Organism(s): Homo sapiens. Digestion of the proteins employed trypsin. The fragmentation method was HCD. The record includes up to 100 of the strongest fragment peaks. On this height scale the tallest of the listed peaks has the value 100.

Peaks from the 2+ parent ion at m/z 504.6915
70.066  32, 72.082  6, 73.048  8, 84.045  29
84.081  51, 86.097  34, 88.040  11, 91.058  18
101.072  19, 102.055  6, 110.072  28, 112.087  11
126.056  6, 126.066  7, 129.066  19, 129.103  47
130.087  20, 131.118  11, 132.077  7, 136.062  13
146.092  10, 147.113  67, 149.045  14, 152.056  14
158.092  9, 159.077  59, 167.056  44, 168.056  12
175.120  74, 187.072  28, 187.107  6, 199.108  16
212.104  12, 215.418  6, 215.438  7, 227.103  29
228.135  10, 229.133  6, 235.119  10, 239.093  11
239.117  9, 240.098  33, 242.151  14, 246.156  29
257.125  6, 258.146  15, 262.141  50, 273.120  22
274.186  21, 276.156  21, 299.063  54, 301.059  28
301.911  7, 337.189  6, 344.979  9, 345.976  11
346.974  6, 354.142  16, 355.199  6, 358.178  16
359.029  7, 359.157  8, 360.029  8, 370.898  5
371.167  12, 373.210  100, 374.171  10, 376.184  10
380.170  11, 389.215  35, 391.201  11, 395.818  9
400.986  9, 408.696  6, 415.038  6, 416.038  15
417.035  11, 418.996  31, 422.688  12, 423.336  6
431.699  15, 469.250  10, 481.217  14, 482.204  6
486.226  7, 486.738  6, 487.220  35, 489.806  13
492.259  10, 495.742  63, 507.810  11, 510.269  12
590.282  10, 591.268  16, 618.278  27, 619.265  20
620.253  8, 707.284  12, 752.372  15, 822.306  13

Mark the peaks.
- y1, 147.113
- a2, 159.077
- immonium K-NH3, 84.081
- y2, 262.141
- y1-H2O, 129.103
- y4-H2O, 487.220
- immonium E-H2O, 84.045
- b2, 187.072
- y1-NH3, 130.087
- y6²⁺, 354.142
- y3-H2O, 358.178
- y7, 822.306
- y6, 707.284
- a1, 88.040
- y3, 376.184
- y5, 620.253
- y3-NH3, 359.157
- immonium E, 102.055

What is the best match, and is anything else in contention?
DADSDENDK
Match confidence: 99%

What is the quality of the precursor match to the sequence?
The calculated m/z is 504.6913, so the error is +0.5 ppm.

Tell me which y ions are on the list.
y1, y2, y3, y5, y6 and y7.

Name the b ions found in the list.
b2.